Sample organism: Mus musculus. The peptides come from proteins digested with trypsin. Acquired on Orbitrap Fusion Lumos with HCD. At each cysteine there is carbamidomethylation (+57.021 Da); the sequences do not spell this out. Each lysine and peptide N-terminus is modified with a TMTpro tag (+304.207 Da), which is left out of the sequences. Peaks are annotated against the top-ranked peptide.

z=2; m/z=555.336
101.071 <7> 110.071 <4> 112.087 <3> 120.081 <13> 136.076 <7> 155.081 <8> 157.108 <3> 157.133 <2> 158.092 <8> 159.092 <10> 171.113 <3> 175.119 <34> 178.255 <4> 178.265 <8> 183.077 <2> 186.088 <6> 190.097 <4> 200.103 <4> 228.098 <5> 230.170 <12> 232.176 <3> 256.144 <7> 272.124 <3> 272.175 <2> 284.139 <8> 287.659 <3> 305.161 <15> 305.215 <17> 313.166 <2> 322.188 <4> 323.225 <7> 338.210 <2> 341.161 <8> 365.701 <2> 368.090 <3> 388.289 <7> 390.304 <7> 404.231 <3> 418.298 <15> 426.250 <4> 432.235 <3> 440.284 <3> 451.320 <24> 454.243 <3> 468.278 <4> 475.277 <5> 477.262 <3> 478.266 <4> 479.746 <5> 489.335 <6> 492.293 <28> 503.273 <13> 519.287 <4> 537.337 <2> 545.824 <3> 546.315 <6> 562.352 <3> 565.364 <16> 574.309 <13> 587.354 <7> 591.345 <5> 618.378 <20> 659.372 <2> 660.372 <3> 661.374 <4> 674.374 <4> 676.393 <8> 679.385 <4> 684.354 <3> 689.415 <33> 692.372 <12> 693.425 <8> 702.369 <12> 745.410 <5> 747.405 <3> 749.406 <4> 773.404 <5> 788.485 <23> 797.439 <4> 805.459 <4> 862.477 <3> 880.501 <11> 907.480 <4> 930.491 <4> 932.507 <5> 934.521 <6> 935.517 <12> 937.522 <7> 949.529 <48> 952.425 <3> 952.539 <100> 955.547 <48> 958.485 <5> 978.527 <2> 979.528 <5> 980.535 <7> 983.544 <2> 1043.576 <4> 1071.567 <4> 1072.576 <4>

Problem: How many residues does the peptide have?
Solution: Residues: 7.

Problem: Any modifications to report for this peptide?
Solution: The answer is no.

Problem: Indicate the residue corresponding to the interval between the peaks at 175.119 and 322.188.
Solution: Spacing 147.069 -> phenylalanine (F), residue mass 147.068.

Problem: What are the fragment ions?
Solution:
* 175.119 = y1
* 322.188 = y2
* 492.293 = y4
* 692.372 = y6
* 418.298 = b1
* 489.335 = b2
* 618.378 = b3
* 689.415 = b4
* 788.485 = b5
* 157.108 = y1-18
* 158.092 = y1-17
* 305.161 = y2-17
* 404.231 = y3-17
* 390.304 = a1
* 272.124 = int(AEA)
* 112.087 = imm R-17
* 120.081 = imm F
* 305.215 = tag ion

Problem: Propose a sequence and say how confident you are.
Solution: IAEAVFR
Probability correct: 98%

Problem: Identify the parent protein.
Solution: Low molecular weight phosphotyrosine protein phosphatase (Acp1, Q9D358), residues 22 to 28.